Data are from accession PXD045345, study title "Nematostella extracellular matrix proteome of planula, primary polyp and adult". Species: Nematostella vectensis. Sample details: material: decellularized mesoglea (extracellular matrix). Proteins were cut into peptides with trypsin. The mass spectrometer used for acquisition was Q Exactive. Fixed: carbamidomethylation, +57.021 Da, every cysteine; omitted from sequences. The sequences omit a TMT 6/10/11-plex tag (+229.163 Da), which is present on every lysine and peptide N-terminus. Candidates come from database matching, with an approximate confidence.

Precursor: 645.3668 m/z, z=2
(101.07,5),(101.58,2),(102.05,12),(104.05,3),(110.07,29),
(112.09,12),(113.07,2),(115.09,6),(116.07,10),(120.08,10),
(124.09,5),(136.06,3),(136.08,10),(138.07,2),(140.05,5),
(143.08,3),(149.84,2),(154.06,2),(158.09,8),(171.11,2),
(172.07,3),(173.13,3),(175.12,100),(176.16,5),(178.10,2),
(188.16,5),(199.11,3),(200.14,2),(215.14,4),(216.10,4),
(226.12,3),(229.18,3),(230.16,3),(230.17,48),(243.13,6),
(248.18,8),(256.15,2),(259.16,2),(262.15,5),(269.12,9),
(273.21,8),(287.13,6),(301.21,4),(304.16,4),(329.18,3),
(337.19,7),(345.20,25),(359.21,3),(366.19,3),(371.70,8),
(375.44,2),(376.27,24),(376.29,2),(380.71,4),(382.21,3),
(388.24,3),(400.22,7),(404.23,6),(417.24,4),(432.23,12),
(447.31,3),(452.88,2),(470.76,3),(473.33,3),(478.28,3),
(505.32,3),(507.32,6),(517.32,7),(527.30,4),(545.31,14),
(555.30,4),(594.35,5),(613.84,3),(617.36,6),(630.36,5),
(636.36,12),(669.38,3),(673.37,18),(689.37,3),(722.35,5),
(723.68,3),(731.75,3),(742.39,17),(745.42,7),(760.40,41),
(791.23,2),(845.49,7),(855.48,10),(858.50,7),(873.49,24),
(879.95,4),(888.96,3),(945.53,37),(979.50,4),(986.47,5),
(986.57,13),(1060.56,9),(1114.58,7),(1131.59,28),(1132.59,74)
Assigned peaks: 101.07 (imm Q) | 102.05 (imm E) | 112.09 (imm R-NH3) | 158.09 (y1-NH3) | 175.12 (y1) | 215.14 (internal IE-CO) | 216.10 (internal QS) | 230.17 (cleaved tag) | 243.13 (internal IE) | 287.13 (y2-NH3) | 304.16 (y2) | 329.18 (internal SIQ) | 345.20 (b1) | 400.22 (y3-NH3) | 404.23 (a2) | 417.24 (y3) | 432.23 (b2) | 517.32 (a3) | 527.30 (b3-H2O) | 545.31 (b3) | 617.36 (y5) | 636.36 (prec-H2O²⁺) | 673.37 (b4) | 742.39 (b5-H2O) | 745.42 (y6) | 760.40 (b5) | 845.49 (a6) | 855.48 (b6-H2O) | 858.50 (y7) | 873.49 (b6) | 945.53 (y8) | 986.57 (b7)
Peptide: DSIQSIIER (99%)
Formula: C52[13C]4H97N14[15N]O19; Theoretical neutral mass: 1288.7190 Da; Matched intensity: 54%; Bonds covered: 8 of 8; From protein: VWFA domain-containing protein (NEMVEDRAFT_v1g207953, A7S7E3); Protein positions: 329-337; Order not fixed by the main ion series: none